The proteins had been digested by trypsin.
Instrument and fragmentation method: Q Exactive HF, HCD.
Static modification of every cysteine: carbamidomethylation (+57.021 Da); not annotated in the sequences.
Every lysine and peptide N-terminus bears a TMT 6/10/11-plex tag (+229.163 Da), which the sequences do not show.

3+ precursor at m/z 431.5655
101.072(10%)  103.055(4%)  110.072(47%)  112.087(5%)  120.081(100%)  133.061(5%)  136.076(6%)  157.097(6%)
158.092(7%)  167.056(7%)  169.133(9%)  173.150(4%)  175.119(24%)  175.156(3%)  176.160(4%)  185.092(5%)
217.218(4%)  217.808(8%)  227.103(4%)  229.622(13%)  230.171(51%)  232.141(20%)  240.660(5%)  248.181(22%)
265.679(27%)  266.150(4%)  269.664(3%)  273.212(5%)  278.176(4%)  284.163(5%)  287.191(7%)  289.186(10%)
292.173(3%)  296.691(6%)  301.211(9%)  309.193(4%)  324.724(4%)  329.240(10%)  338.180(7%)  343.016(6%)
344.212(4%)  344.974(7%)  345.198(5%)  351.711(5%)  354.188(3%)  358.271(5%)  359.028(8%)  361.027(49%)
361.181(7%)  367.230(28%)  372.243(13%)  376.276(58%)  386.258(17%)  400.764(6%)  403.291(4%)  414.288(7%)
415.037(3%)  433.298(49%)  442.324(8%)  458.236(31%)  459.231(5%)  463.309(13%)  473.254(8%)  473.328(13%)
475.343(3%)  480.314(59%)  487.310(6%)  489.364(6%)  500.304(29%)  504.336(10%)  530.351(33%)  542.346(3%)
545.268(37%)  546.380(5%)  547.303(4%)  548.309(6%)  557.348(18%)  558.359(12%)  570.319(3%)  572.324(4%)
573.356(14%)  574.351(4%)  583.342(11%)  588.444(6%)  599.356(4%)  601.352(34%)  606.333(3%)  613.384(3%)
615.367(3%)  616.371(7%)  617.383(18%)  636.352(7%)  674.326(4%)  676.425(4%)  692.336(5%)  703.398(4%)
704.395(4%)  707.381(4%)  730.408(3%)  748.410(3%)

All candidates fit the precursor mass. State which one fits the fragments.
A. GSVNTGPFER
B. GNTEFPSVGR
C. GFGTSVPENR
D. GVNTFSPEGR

D: GVNTFSPEGR. Matches among the b and y ions: 2 for A, 3 for B, 2 for C and 12 for D.

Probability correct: 0.99
Assignments: 175.119 y1, 232.141 y2, 361.181 y3, 458.236 y4, 229.622 y4++, 545.268 y5, 692.336 y6, 287.191 b1, 386.258 b2, 500.304 b3, 601.352 b4, 748.410 b5, 158.092 y1-NH3, 674.326 y6-H2O, 583.342 b4-H2O, 730.408 b5-H2O, 358.271 a2, 573.356 a4, 112.087 R-NH3 immonium, 120.081 F immonium, 230.171 intact tag